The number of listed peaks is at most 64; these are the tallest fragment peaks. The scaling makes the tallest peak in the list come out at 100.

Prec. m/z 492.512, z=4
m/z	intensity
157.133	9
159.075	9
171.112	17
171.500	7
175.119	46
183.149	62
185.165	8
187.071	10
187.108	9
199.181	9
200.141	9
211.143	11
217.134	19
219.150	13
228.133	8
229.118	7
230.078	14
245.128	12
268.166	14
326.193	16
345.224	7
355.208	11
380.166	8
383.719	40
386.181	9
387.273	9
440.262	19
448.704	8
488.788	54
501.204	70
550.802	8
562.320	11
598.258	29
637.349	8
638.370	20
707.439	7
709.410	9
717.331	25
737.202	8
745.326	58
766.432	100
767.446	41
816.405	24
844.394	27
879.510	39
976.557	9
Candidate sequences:
1. DRNDPFVFPLGAGH(+57.02)VIR [likely, 70%]
2. none of these [long shot, 30%]
Assigned peaks: 766.432 = y(7), 501.204 = b(4), 183.149 = int PL-CO, 745.326 = b(6), 488.788 = y(9)++, 175.119 = y(1), 383.719 = y(7)++, 879.510 = y(8), 598.258 = b(5), 844.394 = b(7), 717.331 = a(6), 816.405 = a(7), 638.370 = y(5), 440.262 = y(8)++, 217.134 = int PF-CO, 171.112 = int LG, 326.193 = y(9)+++, 230.078 = int ND, 268.166 = int PLG, 245.128 = int PF, 562.320 = y(10)++, 211.143 = int PL, 355.208 = y(6)++, 386.181 = b(3), 387.273 = y(3), 709.410 = y(6), 380.166 = int GAGH(+57.02)

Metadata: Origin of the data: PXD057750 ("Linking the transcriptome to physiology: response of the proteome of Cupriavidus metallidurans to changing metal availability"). Sample species: Cupriavidus metallidurans CH34. Sample conditions: medium: Tris-buffered mineral salt medium with sodium gluconate. Proteins were digested with trypsin. Instrument: Orbitrap Exploris 480; fragmentation: HCD.